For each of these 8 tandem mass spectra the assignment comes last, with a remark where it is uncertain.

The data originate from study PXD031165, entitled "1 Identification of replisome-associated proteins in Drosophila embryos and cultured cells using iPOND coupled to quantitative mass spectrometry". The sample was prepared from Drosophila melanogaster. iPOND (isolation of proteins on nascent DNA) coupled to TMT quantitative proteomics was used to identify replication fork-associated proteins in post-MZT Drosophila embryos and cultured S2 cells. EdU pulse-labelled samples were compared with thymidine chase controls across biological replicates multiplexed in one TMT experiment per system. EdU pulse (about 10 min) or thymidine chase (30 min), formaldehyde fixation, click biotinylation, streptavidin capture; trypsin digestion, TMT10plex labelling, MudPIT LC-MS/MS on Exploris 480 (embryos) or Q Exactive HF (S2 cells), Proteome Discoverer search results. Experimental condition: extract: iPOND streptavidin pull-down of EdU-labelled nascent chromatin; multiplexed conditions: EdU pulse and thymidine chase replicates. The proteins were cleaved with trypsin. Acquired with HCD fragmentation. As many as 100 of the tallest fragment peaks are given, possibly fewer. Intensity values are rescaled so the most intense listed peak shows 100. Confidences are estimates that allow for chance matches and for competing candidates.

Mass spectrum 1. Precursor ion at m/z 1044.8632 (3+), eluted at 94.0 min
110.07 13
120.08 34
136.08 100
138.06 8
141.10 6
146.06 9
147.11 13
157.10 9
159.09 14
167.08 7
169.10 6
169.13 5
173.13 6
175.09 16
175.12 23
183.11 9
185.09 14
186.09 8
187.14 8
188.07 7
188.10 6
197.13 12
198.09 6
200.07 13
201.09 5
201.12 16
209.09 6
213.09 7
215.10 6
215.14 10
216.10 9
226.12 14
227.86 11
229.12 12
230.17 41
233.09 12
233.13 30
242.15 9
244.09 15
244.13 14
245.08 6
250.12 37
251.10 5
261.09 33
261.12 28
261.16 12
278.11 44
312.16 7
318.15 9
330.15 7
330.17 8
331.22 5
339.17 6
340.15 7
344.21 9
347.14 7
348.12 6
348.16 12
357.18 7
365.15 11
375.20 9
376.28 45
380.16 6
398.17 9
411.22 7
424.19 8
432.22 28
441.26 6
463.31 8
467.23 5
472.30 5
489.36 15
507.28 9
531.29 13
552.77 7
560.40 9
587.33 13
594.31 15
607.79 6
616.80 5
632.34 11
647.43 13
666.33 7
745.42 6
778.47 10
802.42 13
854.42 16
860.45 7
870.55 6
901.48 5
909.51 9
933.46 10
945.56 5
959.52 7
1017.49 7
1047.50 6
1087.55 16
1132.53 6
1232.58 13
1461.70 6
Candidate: (tmt)-EIDTNMNGQVELDEYLQMMSAIK(tmt) at M+2 - good
Molecular formula: C128[13C]8H222N30[15N]2O45S3; Bonds covered: 12 of 22; Protein match: Glycerol-3-phosphate dehydrogenase (Gpo1, Q7K569)
Peak annotations:
376.28  y1
489.36  y2
560.40  y3
647.43  y4
778.47  y5
909.51  y6
472.30  b2
587.33  b3
802.42  b5
933.46  b6
1047.50  b7
1232.58  b9
331.22  a1
312.16  int(IDT-H2O)
330.17  int(IDT)
339.17  int(QVE-H2O)
357.18  int(QVE)
136.08  Imm-Y
230.17  tag ion

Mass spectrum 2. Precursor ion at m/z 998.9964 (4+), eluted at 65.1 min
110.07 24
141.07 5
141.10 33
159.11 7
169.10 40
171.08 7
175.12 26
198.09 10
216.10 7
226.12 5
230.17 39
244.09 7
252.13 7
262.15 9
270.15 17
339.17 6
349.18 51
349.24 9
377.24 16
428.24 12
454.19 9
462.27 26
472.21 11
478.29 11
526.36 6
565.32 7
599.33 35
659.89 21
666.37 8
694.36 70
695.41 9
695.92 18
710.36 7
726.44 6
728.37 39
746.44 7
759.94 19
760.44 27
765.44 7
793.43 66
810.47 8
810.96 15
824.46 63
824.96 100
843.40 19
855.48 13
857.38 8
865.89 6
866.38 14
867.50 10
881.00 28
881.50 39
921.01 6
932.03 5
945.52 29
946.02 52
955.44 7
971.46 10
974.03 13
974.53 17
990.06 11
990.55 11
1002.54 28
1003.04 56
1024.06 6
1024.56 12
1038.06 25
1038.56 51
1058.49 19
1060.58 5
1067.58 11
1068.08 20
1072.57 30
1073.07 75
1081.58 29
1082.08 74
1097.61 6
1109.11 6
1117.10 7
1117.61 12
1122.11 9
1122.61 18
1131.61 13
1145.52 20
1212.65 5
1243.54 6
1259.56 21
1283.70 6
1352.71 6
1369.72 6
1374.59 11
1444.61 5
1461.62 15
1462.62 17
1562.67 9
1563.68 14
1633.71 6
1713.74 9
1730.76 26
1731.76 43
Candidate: (tmt)-FTSEVPAK(tmt)AEEIEGGASVPATSDNSSQDEHISSR at M+2 - firm
Molecular formula: C162[13C]8H270N44[15N]2O64; Bonds covered: 31 of 33; Protein match: Evolutionarily conserved signaling intermediate in Toll pathway, mitochondrial (ECSIT, Q9U6M0)
Peak annotations:
175.12  y1
262.15  y2
349.18  y3
462.27  y4
599.33  y5
728.37  y6
843.40  y7
971.46  y8
1058.49  y9
1145.52  y10
1259.56  y11
1374.59  y12
1461.62  y13
1562.67  y14
1633.71  y15
1730.76  y16
865.89  y16 2+
377.24  b1
478.29  b2
565.32  b3
694.36  b4
793.43  b5
659.89  b8 2+
695.41  b9 2+
759.94  b10 2+
824.46  b11 2+
881.00  b12 2+
945.52  b13 2+
974.03  b14 2+
1002.54  b15 2+
1038.06  b16 2+
1081.58  b17 2+
710.36  y6-H2O
1444.61  y13-NH3
1713.74  y16-NH3
857.38  y16-NH3 2+
1072.57  b17-H2O 2+
1073.07  b17-NH3 2+
1122.11  b18-H2O 2+
349.24  a1
666.37  a4
765.44  a5
141.10  int(PA-CO)
169.10  int(PA)
198.09  int(SQ-H2O)
216.10  int(SQ)
244.09  int(QD)
252.13  int(PAT-H2O)
270.15  int(PAT)
472.21  int(PATSD)
526.36  int(PAK(tmt))
726.44  int(PAK(tmt)AE)
855.48  int(PAK(tmt)AEE)
110.07  Imm-H
230.17  tag ion
695.92  b9 2+ M+1
760.44  b10 2+ M+1
824.96  b11 2+ M+1
866.38  y16 2+ M+1
881.50  b12 2+ M+1
946.02  b13 2+ M+1
974.53  b14 2+ M+1
1003.04  b15 2+ M+1
1038.56  b16 2+ M+1
1082.08  b17 2+ M+1
1122.61  b18-H2O 2+ M+1
1462.62  y13 M+1
1563.68  y14 M+1
1731.76  y16 M+1

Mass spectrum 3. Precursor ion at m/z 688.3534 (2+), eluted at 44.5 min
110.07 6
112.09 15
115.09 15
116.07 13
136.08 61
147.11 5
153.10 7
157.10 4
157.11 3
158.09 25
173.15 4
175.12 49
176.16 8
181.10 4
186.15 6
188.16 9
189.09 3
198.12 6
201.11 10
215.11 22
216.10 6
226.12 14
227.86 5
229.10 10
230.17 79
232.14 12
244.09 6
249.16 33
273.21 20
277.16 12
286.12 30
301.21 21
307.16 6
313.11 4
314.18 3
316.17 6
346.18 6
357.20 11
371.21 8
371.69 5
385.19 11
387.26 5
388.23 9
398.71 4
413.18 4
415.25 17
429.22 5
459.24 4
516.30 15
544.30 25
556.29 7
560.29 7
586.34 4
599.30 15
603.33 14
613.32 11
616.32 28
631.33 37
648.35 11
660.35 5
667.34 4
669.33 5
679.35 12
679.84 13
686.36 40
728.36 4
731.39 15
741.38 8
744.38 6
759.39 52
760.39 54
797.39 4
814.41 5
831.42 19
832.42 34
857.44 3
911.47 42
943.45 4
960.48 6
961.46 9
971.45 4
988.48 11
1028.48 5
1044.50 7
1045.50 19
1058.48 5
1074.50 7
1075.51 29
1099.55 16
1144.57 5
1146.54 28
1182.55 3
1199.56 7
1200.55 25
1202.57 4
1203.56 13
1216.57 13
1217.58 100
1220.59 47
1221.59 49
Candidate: (tmt)-ANESQPMGVGR at M+1 - firm
Molecular formula: C53[13C]4H96N17[15N]O19S; Bonds covered: 9 of 10; Protein match: LD36273p (sni, Q9W3H4)
Peak annotations:
175.12  y1
232.14  y2
388.23  y4
616.32  y6
744.38  y7
831.42  y8
1074.50  y10
301.21  b1
415.25  b2
544.30  b3
631.33  b4
759.39  b5
1044.50  b8
157.11  y1-H2O
158.09  y1-NH3
215.11  y2-NH3
314.18  y3-NH3
371.21  y4-NH3
599.30  y6-NH3
613.32  b4-H2O
741.38  b5-H2O
273.21  a1
387.26  a2
516.30  a3
603.33  a4
731.39  a5
286.12  int(PMG)
385.19  int(PMGV)
112.09  Imm-R-NH3
230.17  tag ion
760.39  b5 M+1
832.42  y8 M+1
1045.50  b8 M+1
1075.51  y10 M+1

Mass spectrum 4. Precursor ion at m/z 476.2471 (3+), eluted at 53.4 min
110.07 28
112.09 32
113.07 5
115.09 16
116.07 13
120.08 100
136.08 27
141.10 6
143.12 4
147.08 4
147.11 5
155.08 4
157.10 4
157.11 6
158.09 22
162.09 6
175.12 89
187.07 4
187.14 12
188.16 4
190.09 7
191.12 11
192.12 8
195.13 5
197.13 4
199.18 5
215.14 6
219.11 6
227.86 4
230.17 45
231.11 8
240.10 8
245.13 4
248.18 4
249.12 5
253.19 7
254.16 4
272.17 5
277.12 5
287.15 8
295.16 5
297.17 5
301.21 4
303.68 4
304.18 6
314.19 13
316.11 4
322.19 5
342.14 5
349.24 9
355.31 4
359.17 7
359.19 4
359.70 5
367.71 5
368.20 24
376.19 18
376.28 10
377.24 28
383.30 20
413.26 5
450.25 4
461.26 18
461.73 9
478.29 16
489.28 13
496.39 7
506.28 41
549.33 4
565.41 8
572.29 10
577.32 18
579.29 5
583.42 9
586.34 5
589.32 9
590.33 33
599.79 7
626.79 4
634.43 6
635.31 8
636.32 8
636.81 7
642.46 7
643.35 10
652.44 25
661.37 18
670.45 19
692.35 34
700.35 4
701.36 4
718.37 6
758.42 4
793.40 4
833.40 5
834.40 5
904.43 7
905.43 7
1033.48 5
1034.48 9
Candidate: (tmt)-FEADQ(deam)QFRR - good; or (tmt)-FEADQQ(deam)FRR - speculative
Molecular formula: C60[13C]4H96N17[15N]O19; Bonds covered: 7 of 8
Peak annotations, assuming the first:
175.12  y1
478.29  y3
303.68  y4 2+
368.20  y5 2+
377.24  b1
506.28  b2
577.32  b3
692.35  b4
157.11  y1-H2O
158.09  y1-NH3
314.19  y2-NH3
461.26  y3-NH3
589.32  y4-NH3
295.16  y4-NH3 2+
718.37  y5-NH3
833.40  y6-NH3
904.43  y7-NH3
1033.48  y8-NH3
349.24  a1
549.33  a3
316.11  int(EAD)
112.09  Imm-R-NH3
120.08  Imm-F
230.17  tag ion
905.43  y7-NH3 M+1

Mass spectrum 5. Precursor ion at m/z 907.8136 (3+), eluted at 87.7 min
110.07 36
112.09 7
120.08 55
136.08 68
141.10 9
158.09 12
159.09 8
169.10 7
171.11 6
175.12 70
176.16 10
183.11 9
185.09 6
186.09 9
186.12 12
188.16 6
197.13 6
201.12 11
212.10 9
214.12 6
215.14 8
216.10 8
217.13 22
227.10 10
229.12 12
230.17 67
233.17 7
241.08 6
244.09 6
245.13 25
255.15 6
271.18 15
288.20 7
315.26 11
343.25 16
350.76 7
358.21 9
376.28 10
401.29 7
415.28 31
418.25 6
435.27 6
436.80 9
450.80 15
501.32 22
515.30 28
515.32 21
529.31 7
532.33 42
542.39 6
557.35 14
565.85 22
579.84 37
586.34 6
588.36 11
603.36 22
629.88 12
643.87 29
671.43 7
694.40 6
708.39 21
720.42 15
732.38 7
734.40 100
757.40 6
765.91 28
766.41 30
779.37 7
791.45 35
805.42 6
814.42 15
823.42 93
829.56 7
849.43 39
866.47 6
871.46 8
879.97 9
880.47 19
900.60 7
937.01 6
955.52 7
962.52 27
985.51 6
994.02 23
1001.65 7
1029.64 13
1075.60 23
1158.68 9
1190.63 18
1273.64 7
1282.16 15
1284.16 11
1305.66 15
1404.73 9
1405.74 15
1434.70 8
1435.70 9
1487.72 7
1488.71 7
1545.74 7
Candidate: (tmt)-LK(tmt)EAEEQEDDLLDMAPFLR at M+1 - firm
Molecular formula: C114[13C]8H196N26[15N]2O39S; Bonds covered: 18 of 18
Peak annotations:
175.12  y1
288.20  y2
435.27  y3
532.33  y4
603.36  y5
734.40  y6
849.43  y7
962.52  y8
1075.60  y9
1190.63  y10
1305.66  y11
1434.70  y12
343.25  b1
350.76  b2 2+
829.56  b3
415.28  b3 2+
900.60  b4
450.80  b4 2+
1029.64  b5
515.32  b5 2+
1158.68  b6
579.84  b6 2+
643.87  b7 2+
708.39  b8 2+
765.91  b9 2+
823.42  b10 2+
879.97  b11 2+
994.02  b13 2+
158.09  y1-NH3
271.18  y2-NH3
418.25  y3-NH3
515.30  y4-NH3
586.34  y5-NH3
1545.74  y13-NH3
757.40  b9-NH3 2+
814.42  b10-H2O 2+
871.46  b11-NH3 2+
985.51  b13-NH3 2+
315.26  a1
1001.65  a5
141.10  int(AP-CO)
169.10  int(AP)
201.12  int(DL-CO)
217.13  int(PF-CO)
229.12  int(DL)
245.13  int(PF)
358.21  int(PFL)
112.09  Imm-R-NH3
120.08  Imm-F
230.17  tag ion
766.41  b9 2+ M+1
880.47  b11 2+ M+1
1435.70  y12 M+1

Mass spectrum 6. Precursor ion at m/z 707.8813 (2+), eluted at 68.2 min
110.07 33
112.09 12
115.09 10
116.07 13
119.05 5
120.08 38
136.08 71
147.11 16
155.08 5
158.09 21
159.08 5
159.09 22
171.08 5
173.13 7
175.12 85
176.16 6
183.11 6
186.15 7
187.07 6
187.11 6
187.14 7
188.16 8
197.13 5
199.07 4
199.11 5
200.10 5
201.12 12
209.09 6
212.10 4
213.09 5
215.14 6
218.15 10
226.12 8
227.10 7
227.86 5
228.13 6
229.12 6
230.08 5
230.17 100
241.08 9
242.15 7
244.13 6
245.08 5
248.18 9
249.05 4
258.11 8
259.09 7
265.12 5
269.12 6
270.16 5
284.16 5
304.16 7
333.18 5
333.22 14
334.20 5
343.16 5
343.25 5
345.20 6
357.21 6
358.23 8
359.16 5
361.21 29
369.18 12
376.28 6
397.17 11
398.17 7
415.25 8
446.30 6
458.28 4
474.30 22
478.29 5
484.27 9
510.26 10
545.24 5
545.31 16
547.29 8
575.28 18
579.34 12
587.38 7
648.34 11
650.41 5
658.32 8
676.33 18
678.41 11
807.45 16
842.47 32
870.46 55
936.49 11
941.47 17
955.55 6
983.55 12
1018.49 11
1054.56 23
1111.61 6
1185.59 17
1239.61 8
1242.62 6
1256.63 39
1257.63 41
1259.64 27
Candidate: (tmt)-MILD(-h2o)GEIQER - fair; or (tmt)-MILDGE(-h2o)IQER - speculative
Peak annotations, assuming the first:
175.12  y1
304.16  y2
545.31  y4
941.47  y8
1054.56  y9
361.21  b1
474.30  b2
587.38  b3
870.46  b6
983.55  b7
1111.61  b8
158.09  y1-NH3
333.22  a1
446.30  a2
842.47  a6
955.55  a7
397.17  int(LD(-h2o)GE)
112.09  Imm-R-NH3
230.17  tag ion

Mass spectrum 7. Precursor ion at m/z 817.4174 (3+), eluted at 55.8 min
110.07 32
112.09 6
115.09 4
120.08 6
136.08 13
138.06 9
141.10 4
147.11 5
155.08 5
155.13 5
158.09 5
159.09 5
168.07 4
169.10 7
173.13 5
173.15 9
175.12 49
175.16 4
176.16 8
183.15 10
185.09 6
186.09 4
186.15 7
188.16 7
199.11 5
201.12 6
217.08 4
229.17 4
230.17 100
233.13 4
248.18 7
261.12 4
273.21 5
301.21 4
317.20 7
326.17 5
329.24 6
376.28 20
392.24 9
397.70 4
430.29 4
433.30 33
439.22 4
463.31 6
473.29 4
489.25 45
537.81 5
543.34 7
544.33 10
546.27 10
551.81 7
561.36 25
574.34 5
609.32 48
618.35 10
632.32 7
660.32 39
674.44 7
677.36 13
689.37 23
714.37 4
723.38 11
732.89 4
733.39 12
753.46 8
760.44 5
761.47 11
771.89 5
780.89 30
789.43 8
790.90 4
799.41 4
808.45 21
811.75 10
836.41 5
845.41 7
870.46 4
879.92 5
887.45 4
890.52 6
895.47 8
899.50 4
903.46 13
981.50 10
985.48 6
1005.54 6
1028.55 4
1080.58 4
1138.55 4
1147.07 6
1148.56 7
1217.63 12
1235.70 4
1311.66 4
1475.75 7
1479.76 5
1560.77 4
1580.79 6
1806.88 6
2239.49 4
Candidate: (tmt)-SGDGNPIDNDNSK(tmt)PYIER at M+1 - firm
Molecular formula: C98[13C]8H167N27[15N]2O37; Bonds covered: 9 of 17
Peak annotations:
175.12  y1
677.36  y5
1235.70  y8
618.35  y8 2+
732.89  y10 2+
895.47  y13 2+
317.20  b1
489.25  b3
546.27  b4
660.32  b5
870.46  b7
985.48  b8
158.09  y1-NH3
632.32  a5
326.17  int(PID)
112.09  Imm-R-NH3
136.08  Imm-Y
230.17  tag ion
733.39  y10 2+ M+1

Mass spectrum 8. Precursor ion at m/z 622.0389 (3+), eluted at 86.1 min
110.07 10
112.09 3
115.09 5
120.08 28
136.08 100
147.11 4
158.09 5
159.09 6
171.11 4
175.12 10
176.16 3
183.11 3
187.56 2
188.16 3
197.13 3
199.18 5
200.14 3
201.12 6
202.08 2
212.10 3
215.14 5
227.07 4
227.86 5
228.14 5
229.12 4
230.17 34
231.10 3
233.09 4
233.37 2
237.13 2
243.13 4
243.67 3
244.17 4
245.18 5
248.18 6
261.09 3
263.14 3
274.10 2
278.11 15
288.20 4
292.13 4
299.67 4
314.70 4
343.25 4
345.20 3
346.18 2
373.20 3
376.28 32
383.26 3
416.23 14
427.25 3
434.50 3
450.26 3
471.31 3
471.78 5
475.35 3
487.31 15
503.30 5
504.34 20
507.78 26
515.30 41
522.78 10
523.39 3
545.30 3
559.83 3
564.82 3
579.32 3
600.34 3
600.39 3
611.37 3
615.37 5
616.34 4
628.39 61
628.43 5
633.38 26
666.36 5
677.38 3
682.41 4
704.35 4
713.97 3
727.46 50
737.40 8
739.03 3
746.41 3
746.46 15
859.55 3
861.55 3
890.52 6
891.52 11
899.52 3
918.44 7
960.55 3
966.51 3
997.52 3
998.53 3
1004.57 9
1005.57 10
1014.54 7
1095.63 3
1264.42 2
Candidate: (tmt)-DAVLVYNLLEQK(tmt) at M+1 - firm
Molecular formula: C80[13C]8H145N17[15N]2O24; Bonds covered: 11 of 11; Protein match: Small ribosomal subunit protein mS39 (Ptcd3, A1Z9A8)
Peak annotations:
376.28  y1
504.34  y2
633.38  y3
746.46  y4
859.55  y5
345.20  b1
416.23  b2
515.30  b3
628.39  b4
727.46  b5
890.52  b6
1004.57  b7
615.37  y3-H2O
559.83  y7-H2O 2+
487.31  a3
600.39  a4
171.11  int(AV)
200.14  int(NL-CO)
215.14  int(LE-CO)
228.14  int(NL)
243.13  int(LE)
263.14  int(VY)
278.11  int(YN)
136.08  Imm-Y
230.17  tag ion
891.52  b6 M+1
1005.57  b7 M+1